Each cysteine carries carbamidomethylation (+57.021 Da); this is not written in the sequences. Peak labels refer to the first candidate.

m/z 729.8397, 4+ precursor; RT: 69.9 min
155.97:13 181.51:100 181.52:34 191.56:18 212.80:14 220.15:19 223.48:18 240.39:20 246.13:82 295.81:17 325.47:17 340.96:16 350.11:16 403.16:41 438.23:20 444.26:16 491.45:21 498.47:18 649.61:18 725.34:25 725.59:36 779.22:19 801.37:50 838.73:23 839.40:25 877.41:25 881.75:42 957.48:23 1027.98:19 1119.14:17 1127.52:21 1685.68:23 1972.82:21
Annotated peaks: y4+ = 438.23 | y7+ = 877.41 | y19++ = 1127.52 | y21+++ = 838.73 | y22+++ = 881.75 | b3+ = 403.16 | a2+ = 246.13 | parent-H2O++++ = 725.34 | parent-NH3++++ = 725.59
Peptide candidates:
1. CLELFAEVAENKDDYNKFYESFGK [low, 60%]

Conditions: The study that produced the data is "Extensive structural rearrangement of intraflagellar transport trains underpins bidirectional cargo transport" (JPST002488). This sample is of Chlamydomonas reinhardtii origin. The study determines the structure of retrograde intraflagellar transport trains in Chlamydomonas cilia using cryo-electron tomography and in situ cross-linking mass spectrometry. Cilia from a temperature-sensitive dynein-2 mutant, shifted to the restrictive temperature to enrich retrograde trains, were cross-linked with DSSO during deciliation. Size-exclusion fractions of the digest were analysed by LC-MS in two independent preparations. Recorded for this sample: strain: CC-4422 (dhc1b-3, mt+); genotype: dhc1b-3 temperature-sensitive dynein-2 heavy chain mutant; material: cilia; treatment: 34 °C for 10 hours, in situ DSSO cross-linking; medium: Tris-acetate-phosphate (TAP); extract: DSSO cross-linked peptides, size exclusion chromatography fraction; fraction: SEC C4. Proteins were cut into peptides with trypsin. Data were collected on Orbitrap Eclipse.